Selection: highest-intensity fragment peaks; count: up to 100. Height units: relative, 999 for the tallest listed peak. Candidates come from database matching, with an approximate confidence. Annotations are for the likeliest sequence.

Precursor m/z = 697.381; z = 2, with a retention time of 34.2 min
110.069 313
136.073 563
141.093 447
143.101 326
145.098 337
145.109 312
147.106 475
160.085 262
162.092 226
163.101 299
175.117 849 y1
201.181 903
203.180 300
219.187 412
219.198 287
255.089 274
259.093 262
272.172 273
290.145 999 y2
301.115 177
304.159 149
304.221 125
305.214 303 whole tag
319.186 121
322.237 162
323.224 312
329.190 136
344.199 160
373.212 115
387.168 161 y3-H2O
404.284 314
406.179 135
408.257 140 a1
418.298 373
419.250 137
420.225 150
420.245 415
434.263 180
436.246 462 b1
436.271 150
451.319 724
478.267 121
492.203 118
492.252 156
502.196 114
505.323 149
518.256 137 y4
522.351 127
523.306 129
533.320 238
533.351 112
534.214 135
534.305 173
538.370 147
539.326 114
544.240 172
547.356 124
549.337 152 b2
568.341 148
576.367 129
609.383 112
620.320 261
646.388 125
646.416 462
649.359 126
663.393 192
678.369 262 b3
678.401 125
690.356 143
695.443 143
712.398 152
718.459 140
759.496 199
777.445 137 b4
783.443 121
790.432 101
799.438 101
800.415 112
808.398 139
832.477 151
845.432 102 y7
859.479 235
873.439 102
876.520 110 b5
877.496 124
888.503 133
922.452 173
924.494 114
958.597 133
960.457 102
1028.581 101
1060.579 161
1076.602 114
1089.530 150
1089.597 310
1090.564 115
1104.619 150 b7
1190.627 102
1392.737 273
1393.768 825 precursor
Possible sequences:
1. [+304.2054]-MIEVVLN[+0.9840]DR, very strong, 98%
Formula: C53[13C]7H104N15[15N]O19S; Explained intensity: 21%; Bonds covered: 7 of 8; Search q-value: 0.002; Order not shown by the fragments: L6-N7

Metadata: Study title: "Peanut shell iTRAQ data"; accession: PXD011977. Organism of origin: Arachis hypogaea. The sample: run type: fraction series; material: shell; extract: high-pH reversed-phase peptide fraction; itraq channels: mixed treatment conditions. Peptides were generated by digestion with trypsin. The spectra were recorded on TripleTOF 5600.